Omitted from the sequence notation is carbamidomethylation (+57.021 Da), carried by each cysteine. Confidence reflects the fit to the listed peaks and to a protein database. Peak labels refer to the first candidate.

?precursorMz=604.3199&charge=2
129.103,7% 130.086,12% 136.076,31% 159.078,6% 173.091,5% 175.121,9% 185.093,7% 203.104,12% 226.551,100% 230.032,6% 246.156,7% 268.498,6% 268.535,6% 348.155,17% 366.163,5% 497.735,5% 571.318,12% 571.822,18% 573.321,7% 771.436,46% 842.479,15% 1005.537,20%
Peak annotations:
y1: 175.121
y7: 771.436
y8: 842.479
y9: 1005.537
b2: 203.104
b3: 366.163
b2-H2O: 185.093
b3-H2O: 348.155
internal-TA: 173.091
imm Y: 136.076
Peptide call: TTYAPTAVLDR 90%
Chemical formula: C53H86N14O18; Mass error: +0.7 ppm; Matched intensity: 46%; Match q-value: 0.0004; Protein: Methyltransferase domain-containing protein (FOMPIDRAFT_1025528, S8FBW1)

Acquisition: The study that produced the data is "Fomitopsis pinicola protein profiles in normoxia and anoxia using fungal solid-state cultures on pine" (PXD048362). The sample comes from Fomitopsis pinicola. Digestion enzyme: trypsin. Analysis was carried out on Orbitrap Exploris 480.